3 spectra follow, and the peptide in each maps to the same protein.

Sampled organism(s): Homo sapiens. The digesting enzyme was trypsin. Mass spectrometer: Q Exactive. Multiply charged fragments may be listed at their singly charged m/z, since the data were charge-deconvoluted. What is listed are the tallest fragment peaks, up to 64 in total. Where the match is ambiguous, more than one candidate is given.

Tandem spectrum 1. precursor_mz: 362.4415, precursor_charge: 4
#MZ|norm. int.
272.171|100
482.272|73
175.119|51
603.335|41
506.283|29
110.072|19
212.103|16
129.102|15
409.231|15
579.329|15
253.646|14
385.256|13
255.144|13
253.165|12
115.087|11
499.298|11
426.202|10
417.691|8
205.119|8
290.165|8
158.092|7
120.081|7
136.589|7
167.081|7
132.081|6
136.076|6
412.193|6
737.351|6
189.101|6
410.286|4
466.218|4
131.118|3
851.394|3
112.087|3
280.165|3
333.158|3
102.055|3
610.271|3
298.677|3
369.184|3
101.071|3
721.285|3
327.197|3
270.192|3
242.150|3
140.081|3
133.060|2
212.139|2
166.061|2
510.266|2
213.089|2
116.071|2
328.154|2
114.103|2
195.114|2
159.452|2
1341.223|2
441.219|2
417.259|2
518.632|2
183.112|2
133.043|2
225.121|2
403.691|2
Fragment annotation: 272.171 is y2; 482.272 is y4-NH3; 175.119 is y1; 110.072 is imm H; 212.103 is NP internal; 579.329 is y5-NH3; 385.256 is y3; 255.144 is y2-NH3; 499.298 is y4; 426.202 is b7++; 417.691 is b7-NH3++; 290.165 is y5-NH3++; 158.092 is y1-NH3; 136.589 is y2++; 737.351 is b6; 466.218 is b8-NH3++; 851.394 is b7; 112.087 is imm R-NH3; 298.677 is y5++; 369.184 is b6++; 101.071 is imm Q; 242.150 is b2; 225.121 is b2-NH3
Rank 1: LQHKDDNPNLPR
Match confidence: almost certain, 99%

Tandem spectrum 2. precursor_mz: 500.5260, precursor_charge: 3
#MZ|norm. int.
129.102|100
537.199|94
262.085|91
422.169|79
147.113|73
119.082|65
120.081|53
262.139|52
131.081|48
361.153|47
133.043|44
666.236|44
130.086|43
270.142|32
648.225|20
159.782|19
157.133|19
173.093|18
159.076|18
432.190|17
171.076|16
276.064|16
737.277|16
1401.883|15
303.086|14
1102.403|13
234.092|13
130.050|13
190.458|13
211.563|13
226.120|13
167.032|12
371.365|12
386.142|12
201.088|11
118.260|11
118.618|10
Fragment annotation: 129.102 is y1-H2O; 537.199 is y4; 262.085 is b2; 422.169 is y3; 147.113 is y1; 262.139 is y2; 131.081 is SA-CO internal; 361.153 is b3; 133.043 is imm C(cam); 666.236 is y5; 130.086 is y1-NH3; 648.225 is y5-H2O; 173.093 is AE-CO internal; 159.076 is SA internal; 432.190 is b4; 276.064 is N[Deamidated]C[Carbamidomethyl] internal; 737.277 is y6; 234.092 is a2; 201.088 is AE internal
Rank 1: TC[Carbamidomethyl]VADESAEN[Deamidated]C[Carbamidomethyl]DK
Match confidence: almost certain, 99%

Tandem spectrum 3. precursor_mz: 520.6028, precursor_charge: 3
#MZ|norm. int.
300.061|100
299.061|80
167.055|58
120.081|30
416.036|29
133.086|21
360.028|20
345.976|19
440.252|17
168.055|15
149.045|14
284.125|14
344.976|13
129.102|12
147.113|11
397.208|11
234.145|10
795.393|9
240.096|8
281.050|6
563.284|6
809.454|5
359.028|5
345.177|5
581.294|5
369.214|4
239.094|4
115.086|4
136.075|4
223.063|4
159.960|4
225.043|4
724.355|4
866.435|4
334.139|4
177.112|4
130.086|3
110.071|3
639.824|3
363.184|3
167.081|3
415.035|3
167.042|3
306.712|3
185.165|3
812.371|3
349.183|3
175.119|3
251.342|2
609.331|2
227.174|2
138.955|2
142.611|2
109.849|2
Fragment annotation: 120.081 is imm F; 284.125 is b3; 129.102 is y1-H2O; 147.113 is y1; 397.208 is b4; 234.145 is y2; 795.393 is y7; 563.284 is b6-H2O; 345.177 is y3-H2O; 581.294 is b6; 369.214 is a4; 724.355 is y6; 866.435 is y8; 130.086 is y1-NH3; 363.184 is y3; 609.331 is y5
Rank 1: PADLPSLAADFVESK
Match confidence: almost certain, 99%

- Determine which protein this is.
  Albumin (ALB, P02768).

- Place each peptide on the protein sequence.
  TCVADESAENCDK (76-88), LQHKDDNPNLPR (127-138), PADLPSLAADFVESK (323-337).

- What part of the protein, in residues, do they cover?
  7% of the protein: 40 of 609 residues.